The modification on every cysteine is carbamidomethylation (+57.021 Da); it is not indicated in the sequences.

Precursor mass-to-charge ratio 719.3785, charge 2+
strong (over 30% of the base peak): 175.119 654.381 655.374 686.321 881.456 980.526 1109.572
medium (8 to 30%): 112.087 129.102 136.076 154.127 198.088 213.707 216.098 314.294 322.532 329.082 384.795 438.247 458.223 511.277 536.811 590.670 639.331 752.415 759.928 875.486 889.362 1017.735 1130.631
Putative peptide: NTLEVELQAQHR
Conf.: firm, 99%
Elemental formula: C60H100N20O21; Monoisotopic mass: 1436.7372 Da; Explained intensity: 44%; Cleavages seen: 8 of 11; Taxon: Homo sapiens
Annotation: {"175.119": "y1", "511.277": "y4", "639.331": "y5", "752.415": "y6", "881.456": "y7", "980.526": "y8", "1109.572": "y9", "216.098": "b2", "458.223": "b4", "198.088": "b2-H2O", "112.087": "immonium R-NH3"}

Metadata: Organism of origin: Homo sapiens. Ions fragmented via HCD.